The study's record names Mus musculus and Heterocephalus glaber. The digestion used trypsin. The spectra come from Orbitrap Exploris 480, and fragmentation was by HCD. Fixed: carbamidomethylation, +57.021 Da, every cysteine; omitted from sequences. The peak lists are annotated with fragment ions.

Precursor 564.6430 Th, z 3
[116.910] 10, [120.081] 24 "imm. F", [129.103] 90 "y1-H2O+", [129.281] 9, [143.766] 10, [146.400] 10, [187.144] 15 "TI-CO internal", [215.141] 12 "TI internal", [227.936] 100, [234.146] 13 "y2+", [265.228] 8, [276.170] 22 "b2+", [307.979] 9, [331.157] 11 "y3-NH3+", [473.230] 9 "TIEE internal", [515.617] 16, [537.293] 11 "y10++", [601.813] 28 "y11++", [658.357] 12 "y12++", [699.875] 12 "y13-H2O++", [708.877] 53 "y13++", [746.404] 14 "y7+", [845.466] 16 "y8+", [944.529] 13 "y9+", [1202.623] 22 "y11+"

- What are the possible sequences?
  FKTIEEVVGRANNSK
Probability correct: 99%

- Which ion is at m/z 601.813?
  Identity of m/z 601.813: y11++ - the last 11 residues (EEVVGRANNSK), charge 2+.

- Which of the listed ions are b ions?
  b2.

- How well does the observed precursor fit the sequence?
  m/z calculated: 564.6407. Resulting error: +4.1 ppm.